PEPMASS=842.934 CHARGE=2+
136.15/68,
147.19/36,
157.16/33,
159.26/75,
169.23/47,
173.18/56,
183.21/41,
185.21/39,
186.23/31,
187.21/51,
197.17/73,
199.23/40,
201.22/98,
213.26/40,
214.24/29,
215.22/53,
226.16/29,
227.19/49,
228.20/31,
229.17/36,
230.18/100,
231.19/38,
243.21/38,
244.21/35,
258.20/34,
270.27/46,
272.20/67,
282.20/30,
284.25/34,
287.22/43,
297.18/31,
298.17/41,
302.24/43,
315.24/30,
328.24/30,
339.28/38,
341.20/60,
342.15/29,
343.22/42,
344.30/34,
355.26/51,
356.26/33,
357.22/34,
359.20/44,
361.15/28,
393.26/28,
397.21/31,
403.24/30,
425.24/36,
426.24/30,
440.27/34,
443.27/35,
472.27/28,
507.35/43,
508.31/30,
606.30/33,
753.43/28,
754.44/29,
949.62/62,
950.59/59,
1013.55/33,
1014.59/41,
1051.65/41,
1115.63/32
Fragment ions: 136.15 is Imm-Y, 147.19 is y1, 173.18 is a2, 201.22 is b2, 272.20 is a3, 282.20 is b3-H2O, 393.26 is y3, 397.21 is b4-H2O, 472.27 is b5, 507.35 is y4, 1013.55 is y8
Matches:
  ISVDGVTPVFYNM[+15.9949]VK (90%)
PTMs: oxidation on M13; Formula: C77H121N17O23S; Theoretical neutral mass: 1683.8542 Da; Explained intensity: 19%; Bonds covered: 6 of 14; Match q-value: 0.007; Protein match: Lysosomal aspartic protease (409341, A0A7M7R743)

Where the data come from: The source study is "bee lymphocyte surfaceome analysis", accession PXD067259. The sample material stems from Apis mellifera. Experimental condition: material: hemocytes; extract: cell-surface tryptic shaving peptides. enzyme=trypsin. Acquisition details: instrument Orbitrap Exploris 240, fragmentation HCD. Expect fragment mass errors of up to 0.5 m/z.